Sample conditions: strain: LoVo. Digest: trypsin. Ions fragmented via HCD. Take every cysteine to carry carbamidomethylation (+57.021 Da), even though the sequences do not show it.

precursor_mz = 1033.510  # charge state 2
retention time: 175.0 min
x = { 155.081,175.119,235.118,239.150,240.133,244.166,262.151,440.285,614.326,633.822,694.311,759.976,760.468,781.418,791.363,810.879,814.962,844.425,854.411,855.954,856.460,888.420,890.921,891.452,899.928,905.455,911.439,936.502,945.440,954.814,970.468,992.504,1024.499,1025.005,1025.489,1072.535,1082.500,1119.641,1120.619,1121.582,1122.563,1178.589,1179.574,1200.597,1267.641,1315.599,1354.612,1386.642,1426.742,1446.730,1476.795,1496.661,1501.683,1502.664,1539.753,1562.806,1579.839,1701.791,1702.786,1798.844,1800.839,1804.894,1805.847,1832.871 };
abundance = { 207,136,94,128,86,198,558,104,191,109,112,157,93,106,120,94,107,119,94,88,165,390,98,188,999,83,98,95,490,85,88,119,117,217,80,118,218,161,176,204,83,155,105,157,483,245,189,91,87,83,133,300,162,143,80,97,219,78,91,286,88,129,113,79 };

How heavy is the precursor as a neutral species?
The value is 2065.005 Da, the product of (m/z − 1.00728) and 2.

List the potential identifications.
GPIPSLFSGQHGPPPYGDSR
Confidence in the match: 99%

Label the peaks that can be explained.
y17++ at 899.928; y2 at 262.151; y9 at 945.440; y8 at 888.420; y17 at 1798.844; y10 at 1082.500; precursor-NH3++ at 1025.005; b2 at 155.081; b11 at 1121.582; y13 at 1354.612; b9 at 856.460; y14 at 1501.683; b12 at 1178.589; y1 at 175.119; y7 at 791.363; precursor-H2O++ at 1024.499; y6 at 694.311; b8-H2O at 781.418; y17-H2O++ at 890.921; y16 M+1 at 1702.786; y16 at 1701.791

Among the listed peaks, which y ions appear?
y1, y2, y6, y7, y8, y9, y10, y13, y14, y16 and y17.

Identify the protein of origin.
Death-inducer obliterator 1 (DIDO1, Q9BTC0), residues 1805 to 1824.